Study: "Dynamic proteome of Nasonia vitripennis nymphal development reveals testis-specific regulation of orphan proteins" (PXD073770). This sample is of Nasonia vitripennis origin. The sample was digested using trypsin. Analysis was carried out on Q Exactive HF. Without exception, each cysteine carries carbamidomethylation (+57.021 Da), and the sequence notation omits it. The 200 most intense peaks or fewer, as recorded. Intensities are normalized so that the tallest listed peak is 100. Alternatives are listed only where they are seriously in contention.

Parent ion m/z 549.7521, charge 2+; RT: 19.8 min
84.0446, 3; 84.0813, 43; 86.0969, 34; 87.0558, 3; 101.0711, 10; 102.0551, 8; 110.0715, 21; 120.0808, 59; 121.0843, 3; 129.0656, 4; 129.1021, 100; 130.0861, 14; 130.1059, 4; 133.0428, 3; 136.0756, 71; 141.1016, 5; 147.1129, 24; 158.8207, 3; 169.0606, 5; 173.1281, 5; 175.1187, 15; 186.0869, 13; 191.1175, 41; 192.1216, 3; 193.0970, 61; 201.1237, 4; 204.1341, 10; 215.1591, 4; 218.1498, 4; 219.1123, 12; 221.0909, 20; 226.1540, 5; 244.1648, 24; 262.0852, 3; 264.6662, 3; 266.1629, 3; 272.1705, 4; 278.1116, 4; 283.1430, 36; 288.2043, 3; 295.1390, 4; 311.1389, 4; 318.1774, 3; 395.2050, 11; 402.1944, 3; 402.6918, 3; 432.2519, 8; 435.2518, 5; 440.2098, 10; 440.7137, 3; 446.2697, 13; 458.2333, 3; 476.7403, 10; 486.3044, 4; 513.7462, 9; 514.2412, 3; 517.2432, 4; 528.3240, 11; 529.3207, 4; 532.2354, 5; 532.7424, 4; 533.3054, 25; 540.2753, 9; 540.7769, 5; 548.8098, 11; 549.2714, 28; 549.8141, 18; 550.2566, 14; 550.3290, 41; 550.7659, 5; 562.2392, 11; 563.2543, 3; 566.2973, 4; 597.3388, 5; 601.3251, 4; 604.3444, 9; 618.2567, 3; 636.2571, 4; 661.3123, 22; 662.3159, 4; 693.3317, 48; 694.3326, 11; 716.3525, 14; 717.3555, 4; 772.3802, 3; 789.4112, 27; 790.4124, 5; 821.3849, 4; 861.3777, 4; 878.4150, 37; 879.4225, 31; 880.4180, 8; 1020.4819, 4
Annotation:
84.0446 → immonium Q-NH3
86.0969 → immonium L/I
101.0711 → immonium Q
133.0428 → immonium C(cam)
136.0756 → immonium Y
175.1187 → y1+
193.0970 → a2+
221.0909 → b2+
278.1116 → b3+
288.2043 → y2+
402.1944 → y7-H2O++
446.2697 → y4+
533.3054 → y5+
693.3317 → y6+
694.3326 → y6+ isotope
821.3849 → y7+
861.3777 → y8-NH3+
878.4150 → y8+
879.4225 → y8+ isotope
880.4180 → y8+ 2nd isotope
Proposed sequence: GYGQCSGTIR (99%)
Modifications: only the fixed ones; Monoisotopic mass: 1097.4924 Da; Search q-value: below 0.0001; Precursor neutral mass: 1097.490 Da